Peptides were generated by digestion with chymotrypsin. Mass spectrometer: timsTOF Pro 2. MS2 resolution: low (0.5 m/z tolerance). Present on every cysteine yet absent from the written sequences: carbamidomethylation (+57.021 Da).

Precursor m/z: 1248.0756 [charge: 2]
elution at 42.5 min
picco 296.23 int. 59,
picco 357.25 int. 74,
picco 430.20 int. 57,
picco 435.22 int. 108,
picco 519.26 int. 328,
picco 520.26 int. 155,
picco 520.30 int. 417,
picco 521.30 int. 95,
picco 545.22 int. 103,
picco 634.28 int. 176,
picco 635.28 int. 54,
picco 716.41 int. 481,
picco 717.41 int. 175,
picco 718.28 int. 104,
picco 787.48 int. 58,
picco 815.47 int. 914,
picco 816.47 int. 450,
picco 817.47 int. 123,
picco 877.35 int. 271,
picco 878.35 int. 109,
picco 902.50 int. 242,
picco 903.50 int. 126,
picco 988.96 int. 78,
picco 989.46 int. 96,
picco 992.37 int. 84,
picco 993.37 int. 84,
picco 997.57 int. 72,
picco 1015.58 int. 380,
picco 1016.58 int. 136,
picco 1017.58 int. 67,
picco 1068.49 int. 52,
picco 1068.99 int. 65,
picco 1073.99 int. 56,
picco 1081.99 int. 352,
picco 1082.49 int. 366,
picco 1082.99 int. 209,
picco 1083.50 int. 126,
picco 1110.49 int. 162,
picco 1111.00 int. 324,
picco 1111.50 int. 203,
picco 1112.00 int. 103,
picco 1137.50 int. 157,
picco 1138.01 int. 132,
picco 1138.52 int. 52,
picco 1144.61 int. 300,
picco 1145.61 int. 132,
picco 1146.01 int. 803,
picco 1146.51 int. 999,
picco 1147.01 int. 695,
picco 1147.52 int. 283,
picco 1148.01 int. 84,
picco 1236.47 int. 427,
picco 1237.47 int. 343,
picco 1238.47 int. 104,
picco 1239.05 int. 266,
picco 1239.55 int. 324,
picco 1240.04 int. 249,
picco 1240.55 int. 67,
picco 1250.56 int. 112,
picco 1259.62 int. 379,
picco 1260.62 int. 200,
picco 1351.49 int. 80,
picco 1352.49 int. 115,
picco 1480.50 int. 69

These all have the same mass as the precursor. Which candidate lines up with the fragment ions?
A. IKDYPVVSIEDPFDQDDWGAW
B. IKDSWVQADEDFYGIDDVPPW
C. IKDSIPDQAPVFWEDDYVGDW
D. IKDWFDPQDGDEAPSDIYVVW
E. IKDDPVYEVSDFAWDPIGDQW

IKDYPVVSIEDPFDQDDWGAW, listed as A. Matched fragment ions of the b and y series: 19 for A, 3 for B, 2 for C, 4 for D and 5 for E.

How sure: 99%
Peak assignments: 357.25: b3 | 519.26: y4 | 520.30: b4 | 521.30: b4 M+1 | 634.28: y5 | 635.28: y5 M+1 | 716.41: b6 | 717.41: b6 M+1 | 787.48: a7 | 815.47: b7 | 816.47: b7 M+1 | 877.35: y7 | 878.35: y7 M+1 | 902.50: b8 | 903.50: b8 M+1 | 988.96: b17²⁺ | 992.37: y8 | 997.57: b9-H2O | 1015.58: b9 | 1016.58: b9 M+1 | 1081.99: b18²⁺ | 1110.49: b19²⁺ | 1144.61: b10 | 1145.61: b10 M+1 | 1146.01: b20²⁺ | 1236.47: y10 | 1237.47: y10 M+1 | 1239.55: precursor-H2O²⁺ | 1259.62: b11 | 1260.62: b11 M+1 | 1351.49: y11 | 1480.50: y12